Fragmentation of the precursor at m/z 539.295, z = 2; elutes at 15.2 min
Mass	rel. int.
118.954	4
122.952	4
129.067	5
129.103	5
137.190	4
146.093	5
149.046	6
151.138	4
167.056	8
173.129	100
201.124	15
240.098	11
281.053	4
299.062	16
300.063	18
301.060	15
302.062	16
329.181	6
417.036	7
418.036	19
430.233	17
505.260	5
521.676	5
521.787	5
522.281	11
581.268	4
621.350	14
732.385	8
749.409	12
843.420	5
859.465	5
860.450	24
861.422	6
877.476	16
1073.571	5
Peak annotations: 173.13 a2, 860.45 y7-NH3, 430.23 y7-H2O^2, 877.48 y7, 201.12 b2, 621.35 y5, 749.41 y6, 522.28 y4, 732.39 y6-NH3, 329.18 b3, 859.47 y7-H2O, 505.26 y4-NH3, 151.14 y1
Plausible peptides:
1. TVQQVNQEK(+4) - secure, 99%
Modified residues: a SILAC label on K9 | Explained intensity: 57% | From protein: DNA repair protein RAD50 (RAD50, Q92878) | Residues: 824-832 | Measured neutral mass: 1076.575 Da | Order taken from the database: T1-V2, N6-E8

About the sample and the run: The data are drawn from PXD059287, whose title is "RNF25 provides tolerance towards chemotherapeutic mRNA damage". The sample analysed here came from Homo sapiens. Conditions of this sample: strain: HAP1; material: cells; dose: 5 µM; time: 4 hours; extract: diGly (ubiquitin remnant) peptide enrichment. The proteins were cleaved with trypsin. The peptide ions were fragmented by HCD; the mass spectrometer was Q Exactive Plus.